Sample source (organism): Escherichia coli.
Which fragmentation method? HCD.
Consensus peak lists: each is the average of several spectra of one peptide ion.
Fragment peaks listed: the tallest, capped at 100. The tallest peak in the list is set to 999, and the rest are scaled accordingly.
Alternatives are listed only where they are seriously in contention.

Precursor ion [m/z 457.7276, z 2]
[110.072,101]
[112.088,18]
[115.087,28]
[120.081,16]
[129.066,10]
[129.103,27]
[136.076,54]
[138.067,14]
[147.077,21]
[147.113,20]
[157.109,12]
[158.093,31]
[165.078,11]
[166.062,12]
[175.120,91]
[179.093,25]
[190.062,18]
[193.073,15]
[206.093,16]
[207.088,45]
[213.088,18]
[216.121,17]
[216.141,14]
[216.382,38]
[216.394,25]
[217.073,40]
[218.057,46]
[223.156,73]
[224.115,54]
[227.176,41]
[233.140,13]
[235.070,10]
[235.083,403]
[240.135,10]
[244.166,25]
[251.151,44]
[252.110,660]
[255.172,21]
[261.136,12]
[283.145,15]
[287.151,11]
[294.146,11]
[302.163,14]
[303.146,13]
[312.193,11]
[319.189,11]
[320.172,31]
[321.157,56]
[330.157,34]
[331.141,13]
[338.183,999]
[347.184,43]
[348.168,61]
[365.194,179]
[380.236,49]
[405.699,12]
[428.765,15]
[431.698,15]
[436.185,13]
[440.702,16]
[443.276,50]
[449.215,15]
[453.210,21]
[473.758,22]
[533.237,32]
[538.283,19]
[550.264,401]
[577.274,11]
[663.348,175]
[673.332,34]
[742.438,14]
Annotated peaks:
m/z 175.120: y1
m/z 338.183: y2
m/z 453.210: y3
m/z 550.264: y4
m/z 663.348: y5
m/z 252.110: b2
m/z 365.194: b3
m/z 577.274: b5
m/z 157.109: y1-H2O
m/z 158.093: y1-NH3
m/z 320.172: y2-H2O
m/z 321.157: y2-NH3
m/z 436.185: y3-NH3
m/z 533.237: y4-NH3
m/z 235.083: b2-NH3
m/z 347.184: b3-H2O
m/z 348.168: b3-NH3
m/z 224.115: a2
m/z 449.215: p-NH3++
m/z 213.088: internal PD
m/z 223.156: internal HI-CO
m/z 251.151: internal HI
m/z 110.072: H immonium
m/z 112.088: R-NH3 immonium
m/z 136.076: Y immonium
Best hit: NHIPDYR 99%
Calculated mass: 913.4406 Da
Share of listed intensity explained: 79%
Source protein: Probable hydrolase YcaC (ycaC, P21367)
Organism: Escherichia coli
Stretches of unproven order: N1-H2